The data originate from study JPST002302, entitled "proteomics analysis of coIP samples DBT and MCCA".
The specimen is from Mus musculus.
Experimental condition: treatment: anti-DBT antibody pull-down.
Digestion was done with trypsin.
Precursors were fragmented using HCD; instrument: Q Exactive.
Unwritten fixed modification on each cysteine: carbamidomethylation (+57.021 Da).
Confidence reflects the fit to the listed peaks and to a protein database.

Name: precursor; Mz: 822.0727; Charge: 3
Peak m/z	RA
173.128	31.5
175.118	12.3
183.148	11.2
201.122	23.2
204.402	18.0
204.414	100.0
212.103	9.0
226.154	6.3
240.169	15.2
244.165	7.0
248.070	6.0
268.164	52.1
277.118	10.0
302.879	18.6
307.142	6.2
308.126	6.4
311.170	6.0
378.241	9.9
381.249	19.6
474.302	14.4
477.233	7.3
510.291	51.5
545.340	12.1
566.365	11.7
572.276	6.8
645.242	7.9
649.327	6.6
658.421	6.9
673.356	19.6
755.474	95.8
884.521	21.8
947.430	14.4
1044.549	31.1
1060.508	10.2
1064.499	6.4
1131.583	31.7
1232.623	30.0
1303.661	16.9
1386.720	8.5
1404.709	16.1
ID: [Delta:H(2)C(2)]-LQLEYCNLTATSCEPLASVLR (0.90)
PTMs: an acetaldehyde adduct on the N-terminus
Precursor mass error: -7.1 ppm
Intensity explained: 61%
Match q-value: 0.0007
Protein match: Ribonuclease inhibitor (Rnh1, Q91VI7)
Position in protein: 142-162
Observed mass: 2463.196 Da
Order taken from the database: L1-Q2, C6-N7, S18-L20
Peak annotations:
y1	175.118
a2	240.169
int. SC	248.070
b2	268.164
y7++	378.241
b3	381.249
y4	474.302
b4	510.291
y5	545.340
y6	658.421
b5	673.356
y7	755.474
y8	884.521
b7	947.430
y9	1044.549
b8	1060.508
y10	1131.583
y11	1232.623
y12	1303.661
y13	1404.709